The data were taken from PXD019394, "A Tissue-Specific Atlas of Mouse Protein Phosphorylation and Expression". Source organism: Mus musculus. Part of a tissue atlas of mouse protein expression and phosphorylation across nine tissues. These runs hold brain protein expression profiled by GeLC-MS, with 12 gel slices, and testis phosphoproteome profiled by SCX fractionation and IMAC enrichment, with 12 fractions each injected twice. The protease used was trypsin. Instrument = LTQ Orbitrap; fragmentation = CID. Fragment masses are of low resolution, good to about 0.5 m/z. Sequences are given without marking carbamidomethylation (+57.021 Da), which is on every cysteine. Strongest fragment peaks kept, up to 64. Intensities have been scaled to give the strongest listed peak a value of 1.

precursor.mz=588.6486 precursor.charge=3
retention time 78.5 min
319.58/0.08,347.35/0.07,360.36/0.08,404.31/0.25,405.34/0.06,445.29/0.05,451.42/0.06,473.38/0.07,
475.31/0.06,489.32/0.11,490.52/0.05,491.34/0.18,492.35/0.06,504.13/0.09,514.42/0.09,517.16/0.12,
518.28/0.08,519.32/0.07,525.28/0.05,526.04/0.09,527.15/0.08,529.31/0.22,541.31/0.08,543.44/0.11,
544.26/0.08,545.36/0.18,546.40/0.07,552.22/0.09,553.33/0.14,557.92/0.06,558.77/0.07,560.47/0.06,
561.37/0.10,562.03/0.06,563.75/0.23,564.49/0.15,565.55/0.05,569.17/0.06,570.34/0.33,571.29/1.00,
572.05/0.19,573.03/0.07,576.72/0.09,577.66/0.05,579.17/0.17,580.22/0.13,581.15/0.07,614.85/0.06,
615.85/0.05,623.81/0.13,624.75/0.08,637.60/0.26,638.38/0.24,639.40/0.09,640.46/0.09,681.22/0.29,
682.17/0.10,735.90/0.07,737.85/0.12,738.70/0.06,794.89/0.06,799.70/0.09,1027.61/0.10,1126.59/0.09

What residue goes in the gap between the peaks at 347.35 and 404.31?
Gap 56.96: glycine (G), residue mass 57.02.

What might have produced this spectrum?
YLLQPIAVEVFSGDGR (near certain)

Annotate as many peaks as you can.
[(681.22, "b12^2"), (637.60, "b11^2"), (404.31, "y4"), (638.38, "y6"), (491.34, "y5"), (623.81, "y12^2"), (1027.61, "b9"), (514.42, "b9^2"), (639.40, "y6 iso1"), (799.70, "b7"), (347.35, "y3"), (473.38, "y5-H2O"), (492.35, "y5 iso1"), (405.34, "y4 iso1")]

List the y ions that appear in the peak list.
y3, y4, y5, y6 and y12.

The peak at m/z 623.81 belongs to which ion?
m/z 623.81 is due to y12^2, that is, the last 12 residues (PIAVEVFSGDGR), charge 2+.